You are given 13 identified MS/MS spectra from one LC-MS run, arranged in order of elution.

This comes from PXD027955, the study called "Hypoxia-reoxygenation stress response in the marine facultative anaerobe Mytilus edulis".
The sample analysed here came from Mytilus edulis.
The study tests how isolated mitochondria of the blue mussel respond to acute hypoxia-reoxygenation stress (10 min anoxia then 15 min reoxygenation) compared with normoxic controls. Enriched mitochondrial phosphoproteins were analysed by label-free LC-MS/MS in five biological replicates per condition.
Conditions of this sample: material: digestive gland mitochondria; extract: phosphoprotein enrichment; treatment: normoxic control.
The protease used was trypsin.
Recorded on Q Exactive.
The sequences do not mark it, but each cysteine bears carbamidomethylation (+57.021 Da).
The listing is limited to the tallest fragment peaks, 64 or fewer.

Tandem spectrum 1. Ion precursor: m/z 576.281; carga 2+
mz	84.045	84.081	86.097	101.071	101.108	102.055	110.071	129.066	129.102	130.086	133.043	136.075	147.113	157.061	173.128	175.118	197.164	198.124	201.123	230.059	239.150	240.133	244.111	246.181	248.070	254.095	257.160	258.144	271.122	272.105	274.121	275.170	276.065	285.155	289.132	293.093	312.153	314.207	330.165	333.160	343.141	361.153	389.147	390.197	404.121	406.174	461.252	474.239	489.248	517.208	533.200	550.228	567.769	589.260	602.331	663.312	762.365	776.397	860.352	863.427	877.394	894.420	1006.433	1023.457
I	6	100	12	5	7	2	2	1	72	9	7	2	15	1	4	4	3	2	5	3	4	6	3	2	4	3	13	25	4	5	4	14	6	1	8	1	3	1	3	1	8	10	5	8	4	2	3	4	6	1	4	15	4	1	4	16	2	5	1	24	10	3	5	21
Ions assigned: y1 at 147.113; y2 at 275.170; y3 at 390.197; y4 at 550.228; y5 at 663.312; y6 at 776.397; y7 at 863.427; y8 at 1023.457; b2 at 289.132; b4 at 489.248; b5 at 602.331; b6 at 762.365; b7 at 877.394; y1-18 at 129.102; y1-17 at 130.086; y2-18 at 257.160; y2-17 at 258.144; y4-17 at 533.200; y8-17 at 1006.433; b2-18 at 271.122; b2-17 at 272.105; a1 at 101.108; a4 at 461.252; precursor-17^2+ at 567.769; SI-28 internal at 173.128; SI internal at 201.123; CS-18 internal at 230.059; CS internal at 248.070; LC internal at 274.121; CD internal at 276.065; SIL internal at 314.207; CSI-18 internal at 343.141; CSI internal at 361.153; LCD internal at 389.147; CDQ internal at 404.121; CSIL internal at 474.239; LCDQ internal at 517.208; Imm-Q-17 at 84.045; Imm-K-17 at 84.081; Imm-L/I at 86.097; Imm-Q at 101.071; Imm-C(cam) at 133.043
Peptide call: KCSILCDQK
Certainty: almost certain
Other contenders: nothing close

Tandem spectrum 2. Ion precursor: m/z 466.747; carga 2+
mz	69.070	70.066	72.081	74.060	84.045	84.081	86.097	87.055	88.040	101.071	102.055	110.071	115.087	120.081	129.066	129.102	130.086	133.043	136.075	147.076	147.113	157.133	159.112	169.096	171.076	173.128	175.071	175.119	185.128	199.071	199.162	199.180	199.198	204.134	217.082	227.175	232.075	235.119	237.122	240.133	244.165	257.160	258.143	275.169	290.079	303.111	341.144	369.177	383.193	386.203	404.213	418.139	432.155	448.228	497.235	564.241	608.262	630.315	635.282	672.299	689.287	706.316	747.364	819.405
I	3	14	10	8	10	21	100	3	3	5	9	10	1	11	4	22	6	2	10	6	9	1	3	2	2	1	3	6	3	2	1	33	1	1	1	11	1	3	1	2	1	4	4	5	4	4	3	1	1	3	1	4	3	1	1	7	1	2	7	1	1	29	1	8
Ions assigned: y1 at 147.113; y2 at 275.169; y3 at 404.213; y4 at 564.241; y5 at 635.282; y6 at 706.316; y7 at 819.405; b2 at 227.175; y1-18 at 129.102; y1-17 at 130.086; y2-18 at 257.160; y2-17 at 258.143; y3-18 at 386.203; y6-17 at 689.287; a2 at 199.180; LA-28 internal at 157.133; LA internal at 185.128; AC internal at 232.075; CE internal at 290.079; AAC internal at 303.111; CEQ internal at 418.139; AACE internal at 432.155; Imm-E-18 at 84.045; Imm-K-17 at 84.081; Imm-L/I at 86.097; Imm-Q at 101.071; Imm-E at 102.055; Imm-C(cam) at 133.043
Peptide call: ILAACEQK
Certainty: almost certain
Other contenders: nothing close

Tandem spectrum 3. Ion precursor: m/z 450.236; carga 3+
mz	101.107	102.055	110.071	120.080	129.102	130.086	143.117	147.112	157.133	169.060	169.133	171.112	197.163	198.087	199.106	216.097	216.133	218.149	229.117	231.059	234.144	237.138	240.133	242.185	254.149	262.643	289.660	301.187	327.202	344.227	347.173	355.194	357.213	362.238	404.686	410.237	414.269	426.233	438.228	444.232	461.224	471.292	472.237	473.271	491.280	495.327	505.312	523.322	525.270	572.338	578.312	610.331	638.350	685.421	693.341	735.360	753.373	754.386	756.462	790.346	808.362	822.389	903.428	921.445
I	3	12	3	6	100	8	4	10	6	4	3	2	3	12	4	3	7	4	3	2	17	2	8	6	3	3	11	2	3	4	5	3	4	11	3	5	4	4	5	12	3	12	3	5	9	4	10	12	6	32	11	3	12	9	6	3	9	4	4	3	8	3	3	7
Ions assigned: y1 at 147.112; y2 at 234.144; y3 at 362.238; y4 at 491.280; y5 at 578.312; y5^2+ at 289.660; y6 at 693.341; y6^2+ at 347.173; y7 at 808.362; y7^2+ at 404.686; y8 at 921.445; y8^2+ at 461.224; y9^2+ at 525.270; y11^2+ at 610.331; y1-18 at 129.102; y1-17 at 130.086; y2-18 at 216.133; y3-18 at 344.227; y4-18 at 473.271; y4-18^2+ at 237.138; b2-18 at 169.060; b4-18 at 410.237; b5-18 at 523.322; b6-18 at 638.350; b7-18 at 753.373; a1 at 102.055; precursor-18^3+ at 444.232; GL-28 internal at 143.117; GL internal at 171.112; LD internal at 229.117; DD internal at 231.059; LK internal at 242.185; KLD internal at 357.213; KLDD internal at 472.237; Imm-K at 101.107
Peptide call: EGLKLDDSEKSK
Certainty: almost certain
Other contenders: nothing close

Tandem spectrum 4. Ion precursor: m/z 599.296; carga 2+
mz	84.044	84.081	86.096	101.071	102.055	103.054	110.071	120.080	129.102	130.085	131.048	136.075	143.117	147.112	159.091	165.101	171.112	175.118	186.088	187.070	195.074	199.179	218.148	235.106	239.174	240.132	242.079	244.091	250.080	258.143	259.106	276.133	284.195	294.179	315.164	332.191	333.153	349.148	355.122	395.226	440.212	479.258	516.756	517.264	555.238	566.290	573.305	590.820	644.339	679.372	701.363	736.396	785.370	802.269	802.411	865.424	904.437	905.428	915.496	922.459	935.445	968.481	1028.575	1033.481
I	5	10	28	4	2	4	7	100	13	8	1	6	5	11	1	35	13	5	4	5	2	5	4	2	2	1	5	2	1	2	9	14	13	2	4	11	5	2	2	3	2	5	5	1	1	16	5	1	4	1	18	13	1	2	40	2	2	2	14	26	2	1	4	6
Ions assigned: y1 at 147.112; y2 at 218.148; y3 at 332.191; y4 at 479.258; y5 at 566.290; y6 at 679.372; y7 at 736.396; y9 at 922.459; b2 at 276.133; b3 at 333.153; y1-18 at 129.102; y1-17 at 130.085; y3-17 at 315.164; y9-18 at 904.437; y9-17 at 905.428; y10-18^2+ at 516.756; b2-17 at 259.106; GI-28 internal at 143.117; GI internal at 171.112; QG internal at 186.088; GE internal at 187.070; SF internal at 235.106; GIS-18 internal at 240.132; GEG internal at 244.091; GIS internal at 258.143; SFN internal at 349.148; Imm-E-18 at 84.044; Imm-K-17 at 84.081; Imm-L/I at 86.096; Imm-Q at 101.071; Imm-E at 102.055; Imm-F at 120.080
Peptide call: FQGEGISFNAK
Certainty: almost certain
Other contenders: nothing close

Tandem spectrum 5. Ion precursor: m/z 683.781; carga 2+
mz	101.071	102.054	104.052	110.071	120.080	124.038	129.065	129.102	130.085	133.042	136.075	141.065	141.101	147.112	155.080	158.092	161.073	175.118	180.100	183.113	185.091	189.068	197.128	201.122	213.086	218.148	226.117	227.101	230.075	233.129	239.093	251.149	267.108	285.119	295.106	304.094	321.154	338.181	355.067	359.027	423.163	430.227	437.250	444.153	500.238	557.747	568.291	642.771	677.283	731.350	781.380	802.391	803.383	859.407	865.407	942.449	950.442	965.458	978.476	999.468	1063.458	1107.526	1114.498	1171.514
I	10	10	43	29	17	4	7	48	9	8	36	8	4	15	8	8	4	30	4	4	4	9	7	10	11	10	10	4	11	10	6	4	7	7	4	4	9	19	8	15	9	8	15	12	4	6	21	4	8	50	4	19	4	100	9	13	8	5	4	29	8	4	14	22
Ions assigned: y1 at 175.118; y2 at 338.181; y3 at 437.250; y4 at 568.291; y5 at 731.350; y6 at 802.391; y7 at 859.407; y9 at 1063.458; b2 at 189.068; b3 at 304.094; y1-17 at 158.092; y2-17 at 321.154; y8-64 at 942.449; y9-64 at 999.468; y10-64 at 1114.498; y11-64 at 1171.514; b5-64 at 444.153; a2 at 161.073; GA-28 internal at 101.071; GA internal at 129.065; GDG internal at 230.075; Imm-M at 104.052; Imm-Y at 136.075
Peptide call: MGDGM[+15.9949]GAYMVYR
Certainty: almost certain
Other contenders: nothing close

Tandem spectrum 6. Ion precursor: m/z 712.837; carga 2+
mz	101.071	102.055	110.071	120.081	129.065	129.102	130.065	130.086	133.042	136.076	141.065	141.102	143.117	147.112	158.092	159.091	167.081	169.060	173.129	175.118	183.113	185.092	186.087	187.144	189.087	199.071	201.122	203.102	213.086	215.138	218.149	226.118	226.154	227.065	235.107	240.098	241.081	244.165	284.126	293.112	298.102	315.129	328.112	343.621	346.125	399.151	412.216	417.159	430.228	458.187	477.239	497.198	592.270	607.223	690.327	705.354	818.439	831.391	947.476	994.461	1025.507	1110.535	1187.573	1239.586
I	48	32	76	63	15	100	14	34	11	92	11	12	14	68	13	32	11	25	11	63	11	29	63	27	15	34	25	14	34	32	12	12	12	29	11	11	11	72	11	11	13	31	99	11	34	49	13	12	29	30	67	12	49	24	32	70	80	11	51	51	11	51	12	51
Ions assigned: y1 at 175.118; y4 at 477.239; y5 at 592.270; y6 at 705.354; y7 at 818.439; y8 at 947.476; y9 at 1110.535; y10 at 1239.586; b2 at 186.087; b3 at 315.129; b2-17 at 169.060; b3-17 at 298.102; a2 at 158.092; Imm-Q at 101.071; Imm-E at 102.055; Imm-Y at 136.076
Peptide call: GQEYELLDTSNR
Certainty: almost certain
Other contenders: nothing close

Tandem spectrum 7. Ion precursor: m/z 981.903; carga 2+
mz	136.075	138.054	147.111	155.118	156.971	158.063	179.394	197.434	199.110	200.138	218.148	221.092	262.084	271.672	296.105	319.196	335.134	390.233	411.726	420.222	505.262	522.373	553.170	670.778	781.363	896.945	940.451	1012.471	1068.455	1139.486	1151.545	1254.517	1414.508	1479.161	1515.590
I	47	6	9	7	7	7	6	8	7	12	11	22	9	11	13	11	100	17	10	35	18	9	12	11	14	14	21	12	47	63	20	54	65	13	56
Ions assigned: y1 at 147.111; y2 at 218.148; y3 at 319.196; y4 at 390.233; y5 at 505.262; y7 at 781.363; y10 at 1068.455; y11 at 1139.486; y12 at 1254.517; y14 at 1515.590; b2 at 221.092; b3 at 335.134; y2-18 at 200.138; TC internal at 262.084; Imm-Y at 136.075
Peptide call: YGNITCDAGDDEFDATAK
Certainty: almost certain
Other contenders: nothing close

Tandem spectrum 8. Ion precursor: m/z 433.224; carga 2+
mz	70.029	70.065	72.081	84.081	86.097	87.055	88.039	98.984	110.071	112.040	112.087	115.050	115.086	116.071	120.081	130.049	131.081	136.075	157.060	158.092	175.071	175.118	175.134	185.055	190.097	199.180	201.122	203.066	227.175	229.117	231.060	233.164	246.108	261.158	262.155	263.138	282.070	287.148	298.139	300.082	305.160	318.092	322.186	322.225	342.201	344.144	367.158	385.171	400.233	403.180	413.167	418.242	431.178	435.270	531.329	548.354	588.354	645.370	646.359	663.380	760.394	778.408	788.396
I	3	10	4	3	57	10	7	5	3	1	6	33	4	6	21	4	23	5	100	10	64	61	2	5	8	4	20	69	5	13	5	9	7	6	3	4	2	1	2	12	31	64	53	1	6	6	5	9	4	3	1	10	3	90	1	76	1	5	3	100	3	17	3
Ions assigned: y1 at 175.118; y2 at 322.186; y3 at 435.270; y4 at 548.354; y5 at 663.380; y6 at 778.408; b2 at 203.066; b3 at 318.092; b4 at 431.178; y1-17 at 158.092; y2-17 at 305.160; y3-17 at 418.242; y4-17 at 531.329; y5-18 at 645.370; y5-17 at 646.359; y6-18 at 760.394; b2-18 at 185.055; b3-18 at 300.082; b4-18 at 413.167; a2 at 175.071; a4 at 403.180; LL-28 internal at 199.180; DL-28 internal at 201.122; LL internal at 227.175; DL internal at 229.117; DD internal at 231.060; LF-28 internal at 233.164; LF internal at 261.158; DLL internal at 342.201; DDL internal at 344.144; Imm-L/I at 86.097; Imm-D at 88.039; Imm-R-17 at 112.087; Imm-F at 120.081
Peptide call: SDDLLFR
Certainty: almost certain
Other contenders: nothing close

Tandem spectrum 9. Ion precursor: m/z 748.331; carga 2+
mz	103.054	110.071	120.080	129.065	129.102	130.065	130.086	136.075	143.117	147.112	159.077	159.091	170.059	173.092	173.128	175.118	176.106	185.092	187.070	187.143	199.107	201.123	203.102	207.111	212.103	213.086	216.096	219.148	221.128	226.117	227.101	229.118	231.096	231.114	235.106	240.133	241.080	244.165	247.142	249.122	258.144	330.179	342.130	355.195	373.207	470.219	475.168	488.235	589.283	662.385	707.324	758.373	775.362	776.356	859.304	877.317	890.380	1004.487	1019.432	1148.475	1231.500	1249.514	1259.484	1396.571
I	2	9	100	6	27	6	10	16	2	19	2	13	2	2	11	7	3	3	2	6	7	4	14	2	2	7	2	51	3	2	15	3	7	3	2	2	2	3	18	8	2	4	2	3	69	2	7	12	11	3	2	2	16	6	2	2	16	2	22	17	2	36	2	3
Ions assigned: y1 at 147.112; y3 at 373.207; y4 at 488.235; y5 at 589.283; y6 at 775.362; y7 at 890.380; y8 at 1019.432; y9 at 1148.475; y10 at 1249.514; y11 at 1396.571; b2 at 247.142; y1-18 at 129.102; y1-17 at 130.086; y2-18 at 258.144; y3-18 at 355.195; y4-18 at 470.219; y10-18 at 1231.500; b3-18 at 330.179; a2 at 219.148; DP-28 internal at 185.092; PE-28 internal at 199.107; TE-28 internal at 203.102; DP internal at 213.086; FT-28 internal at 221.128; PE internal at 227.101; TE internal at 231.096; FT-18 internal at 231.114; FT internal at 249.122; DPE internal at 342.130; TEED internal at 475.168; Imm-F at 120.080; Imm-W at 159.091
Peptide call: VFTEEDWTDPEK
Certainty: almost certain
Other contenders: nothing close

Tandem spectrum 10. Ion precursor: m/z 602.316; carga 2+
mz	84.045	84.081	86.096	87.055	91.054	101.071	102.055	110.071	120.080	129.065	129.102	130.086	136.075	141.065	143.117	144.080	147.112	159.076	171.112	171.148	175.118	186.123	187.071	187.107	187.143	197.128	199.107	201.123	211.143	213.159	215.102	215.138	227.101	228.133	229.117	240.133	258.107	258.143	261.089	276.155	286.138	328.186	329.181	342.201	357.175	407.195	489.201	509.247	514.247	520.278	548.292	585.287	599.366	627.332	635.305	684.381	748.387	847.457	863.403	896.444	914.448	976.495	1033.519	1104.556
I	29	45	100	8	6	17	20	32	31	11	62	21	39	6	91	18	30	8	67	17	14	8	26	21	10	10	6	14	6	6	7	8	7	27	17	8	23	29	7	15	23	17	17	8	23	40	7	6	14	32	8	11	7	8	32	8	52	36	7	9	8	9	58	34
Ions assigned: y1 at 147.112; y2 at 276.155; y3 at 407.195; y4 at 520.278; y5 at 635.305; y6 at 748.387; y7 at 847.457; y8 at 976.495; y9 at 1033.519; y10 at 1104.556; b2 at 171.112; b3 at 228.133; b4 at 357.175; y1-18 at 129.102; y1-17 at 130.086; y2-18 at 258.143; a2 at 143.117; a4 at 329.181; AG-28 internal at 101.071; AG internal at 129.065; GE-28 internal at 159.076; GE internal at 187.071; EV-28 internal at 201.123; VL internal at 213.159; EV internal at 229.117; AGE internal at 258.107; ME internal at 261.089; GEV internal at 286.138; VLD internal at 328.186; EVL internal at 342.201; DIME internal at 489.201; Imm-E-18 at 84.045; Imm-K-17 at 84.081; Imm-L/I at 86.096; Imm-E at 102.055
Peptide call: VAGEVLDIMEK
Certainty: almost certain
Other contenders: nothing close

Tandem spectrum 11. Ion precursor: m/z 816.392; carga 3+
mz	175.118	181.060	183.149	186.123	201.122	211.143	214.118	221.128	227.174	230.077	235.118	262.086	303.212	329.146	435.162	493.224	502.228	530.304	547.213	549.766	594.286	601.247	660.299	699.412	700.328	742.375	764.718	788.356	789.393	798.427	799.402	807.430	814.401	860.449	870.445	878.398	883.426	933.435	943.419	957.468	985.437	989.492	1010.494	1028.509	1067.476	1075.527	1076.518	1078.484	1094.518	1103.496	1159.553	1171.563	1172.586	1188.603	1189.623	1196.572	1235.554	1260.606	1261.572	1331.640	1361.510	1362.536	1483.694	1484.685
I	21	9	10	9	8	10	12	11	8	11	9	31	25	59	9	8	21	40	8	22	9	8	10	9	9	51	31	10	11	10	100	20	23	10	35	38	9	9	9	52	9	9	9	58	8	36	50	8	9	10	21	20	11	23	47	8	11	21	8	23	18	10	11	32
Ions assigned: y1 at 175.118; y4 at 530.304; y6 at 742.375; y7 at 799.402; y8 at 870.445; y9 at 957.468; y10 at 1028.509; y11 at 1159.553; y12 at 1260.606; y13 at 1331.640; b2 at 262.086; b5 at 547.213; b6 at 660.299; b8 at 788.356; y10-18 at 1010.494; b10-18 at 985.437
Peptide call: NM[+15.9949]VDAIGANTLATMASAGPDQQVR
Certainty: almost certain
Other contenders: nothing close

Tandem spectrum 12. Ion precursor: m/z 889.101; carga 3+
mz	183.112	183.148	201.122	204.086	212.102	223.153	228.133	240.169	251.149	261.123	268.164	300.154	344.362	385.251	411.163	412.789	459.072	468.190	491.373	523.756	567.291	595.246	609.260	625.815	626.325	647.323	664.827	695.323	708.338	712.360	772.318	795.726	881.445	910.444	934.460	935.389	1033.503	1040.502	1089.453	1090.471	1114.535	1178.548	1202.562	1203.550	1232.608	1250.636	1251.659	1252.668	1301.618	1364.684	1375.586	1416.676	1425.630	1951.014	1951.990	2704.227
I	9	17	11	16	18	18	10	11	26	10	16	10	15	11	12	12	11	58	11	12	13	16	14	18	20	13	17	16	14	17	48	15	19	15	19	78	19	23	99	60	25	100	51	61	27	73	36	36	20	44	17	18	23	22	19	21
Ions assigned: y6 at 712.360; y9 at 1040.502; y11 at 1250.636; y11^2+ at 625.815; y12 at 1364.684; b2 at 251.149; b7 at 772.318; b8 at 935.389; b8^2+ at 468.190; b10 at 1089.453; b11 at 1202.562; b12 at 1301.618; b13^2+ at 708.338; y6-17 at 695.323; y11-18 at 1232.608; a2 at 223.153; LS-18 internal at 183.112; LS internal at 201.122; NP internal at 212.102; YP internal at 261.123; PGI internal at 268.164; IAD internal at 300.154
Peptide call: HLSFGDDYPGIVNPLDNVEHIADK
Certainty: highly likely
Other contenders: nothing close

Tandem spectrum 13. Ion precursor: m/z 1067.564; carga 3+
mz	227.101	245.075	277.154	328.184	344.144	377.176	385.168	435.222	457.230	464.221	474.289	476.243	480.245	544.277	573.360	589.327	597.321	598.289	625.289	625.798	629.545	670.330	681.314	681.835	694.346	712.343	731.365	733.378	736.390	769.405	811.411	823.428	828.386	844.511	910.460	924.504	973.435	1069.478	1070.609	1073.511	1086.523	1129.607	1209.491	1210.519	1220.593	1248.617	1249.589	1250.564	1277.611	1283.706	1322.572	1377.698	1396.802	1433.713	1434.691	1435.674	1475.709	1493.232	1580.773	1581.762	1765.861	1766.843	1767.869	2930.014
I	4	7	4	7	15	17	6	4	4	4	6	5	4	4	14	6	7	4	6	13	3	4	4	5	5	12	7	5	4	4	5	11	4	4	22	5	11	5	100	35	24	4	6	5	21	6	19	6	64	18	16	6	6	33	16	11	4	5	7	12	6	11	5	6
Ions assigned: y4 at 474.289; y5 at 573.360; y8 at 844.511; y10 at 1070.609; y12 at 1283.706; y13 at 1396.802; b3 at 328.184; b9 at 973.435; b10 at 1086.523; b11 at 1249.589; b10-17 at 1069.478; VDE internal at 344.144; PEGT internal at 385.168; LVDE internal at 457.230; PEGTIV internal at 597.321
Peptide call: VDLQCSNGVIYLVDEVLNVPEGTIVDVIK
Certainty: highly likely
Other contenders: nothing close